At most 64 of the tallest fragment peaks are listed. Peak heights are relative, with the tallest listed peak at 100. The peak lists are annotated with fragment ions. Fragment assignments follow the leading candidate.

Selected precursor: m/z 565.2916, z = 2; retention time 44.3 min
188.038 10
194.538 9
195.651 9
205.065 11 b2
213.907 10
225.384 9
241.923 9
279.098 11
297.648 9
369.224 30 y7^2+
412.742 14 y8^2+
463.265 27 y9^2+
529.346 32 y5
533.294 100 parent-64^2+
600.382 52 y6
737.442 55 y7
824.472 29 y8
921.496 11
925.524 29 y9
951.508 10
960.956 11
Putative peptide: GM[+15.9949]TSHAALVAR 0.99
Mods: oxidation on M2; Monoisotopic mass: 1128.5710 Da; Error: -2.1 ppm; Explained intensity: 78%; Bond coverage: 5 of 10; Source protein: Pyruvate, phosphate dikinase (ppd, Q8KBV0); Taxon: Chlorobaculum tepidum; Precursor neutral mass: 1128.569 Da; Cleavage: one end was not made by the enzyme; Order taken from the database: G1-M2, A7-R11

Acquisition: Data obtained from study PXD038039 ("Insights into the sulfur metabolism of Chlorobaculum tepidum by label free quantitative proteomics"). The sample originates from Chlorobaculum tepidum TLS. Sample conditions: material: whole cell lysate; time: 20 hours post incubation. The proteins were cleaved with trypsin. MS/MS fragmentation: HCD.